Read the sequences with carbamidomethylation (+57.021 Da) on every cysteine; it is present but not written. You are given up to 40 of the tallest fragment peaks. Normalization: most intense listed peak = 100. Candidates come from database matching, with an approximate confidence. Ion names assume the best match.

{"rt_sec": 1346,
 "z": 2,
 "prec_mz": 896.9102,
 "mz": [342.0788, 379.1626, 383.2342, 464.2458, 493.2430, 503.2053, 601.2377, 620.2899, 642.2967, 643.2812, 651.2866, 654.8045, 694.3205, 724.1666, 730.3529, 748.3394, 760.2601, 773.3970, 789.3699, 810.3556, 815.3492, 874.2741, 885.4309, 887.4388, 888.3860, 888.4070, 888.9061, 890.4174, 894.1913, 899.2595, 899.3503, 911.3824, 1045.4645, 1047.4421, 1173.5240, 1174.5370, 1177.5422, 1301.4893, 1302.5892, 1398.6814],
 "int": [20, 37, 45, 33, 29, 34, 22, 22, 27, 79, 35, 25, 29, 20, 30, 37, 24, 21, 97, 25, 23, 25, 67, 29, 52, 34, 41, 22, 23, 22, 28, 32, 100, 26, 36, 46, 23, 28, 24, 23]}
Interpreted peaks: y3 +HVK (383.2342), y7 (885.4309), y8 +C (1045.4645), y9 +Q (1173.5240), y10^2 +Q (651.2866), y12^2 +YL (789.3699), b3 +SQY (379.1626), b5 +LQ (620.2899), b6 +Q (748.3394), y10-H2O^2 (642.2967), b6-H2O (730.3529), b13-NH3^2 (815.3492), p-NH3^2 (888.4070), PFEE internal (503.2053), p-NH3^2+i (888.9061), y9+i (1174.5370)
Best hit: SQYLQQCPFEEHVK (0.90)
Modifications: only the fixed ones; Elemental formula: C79H117N21O25S; Mass error: -10.7 ppm; Matched intensity: 51%; Cleavages seen: 7 of 13; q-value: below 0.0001; Residues whose order the peaks leave open: S1-Q2, P8-E11, H12-K14

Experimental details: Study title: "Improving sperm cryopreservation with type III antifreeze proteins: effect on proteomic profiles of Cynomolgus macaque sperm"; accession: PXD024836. Digestion was done with trypsin. Spectrometer: timsTOF Pro.